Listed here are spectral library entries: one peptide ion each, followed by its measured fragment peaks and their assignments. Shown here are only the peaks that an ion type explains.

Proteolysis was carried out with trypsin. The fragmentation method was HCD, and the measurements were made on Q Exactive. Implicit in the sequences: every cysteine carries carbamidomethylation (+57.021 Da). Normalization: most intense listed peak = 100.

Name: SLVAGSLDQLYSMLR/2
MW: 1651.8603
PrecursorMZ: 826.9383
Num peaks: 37
136.077 10 Y immonium
143.118 6 internal VA-CO
171.113 9 internal VA
173.129 64 a2
175.120 15 y1
201.124 100 b2
216.098 7 internal AGS
228.136 6 internal VAG
244.094 5 internal DQ
282.182 6 b3-H2O
288.204 9 y2
300.193 45 b3
315.167 4 internal VAGS
329.183 8 internal AGSL
353.219 4 b4-H2O
371.229 8 b4
400.256 5 a5
410.242 4 b5-H2O
419.246 9 y3
428.250 4 b5
444.209 5 internal SLDQ
497.276 4 b6-H2O
506.278 27 y4
652.317 4 y5-NH3
669.341 42 y5
782.426 23 y6
893.458 7 y7-NH3
910.484 37 y7
1008.487 4 y8-NH3
1025.512 55 y8
1138.600 24 y9
1225.626 19 y10
1265.630 7 y11-NH3
1282.652 64 y11
1335.677 5 y12-H2O
1353.689 56 y12
1452.753 8 y13
Confidence: secure

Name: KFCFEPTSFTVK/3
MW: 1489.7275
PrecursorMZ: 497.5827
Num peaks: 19
120.081 100 F immonium
129.103 43 y1-H2O
130.087 19 y1-NH3
147.113 29 y1
246.182 11 y2
318.146 12 internal TSF-H2O
336.157 5 internal TSF
347.231 13 y3
390.220 10 y7++
436.202 22 b3
437.150 9 internal CFE
494.298 7 y4
555.276 10 a4
581.332 21 y5
583.271 23 b4
682.377 14 y6
712.315 12 b5
761.422 11 y7-H2O
779.432 28 y7
Confidence: secure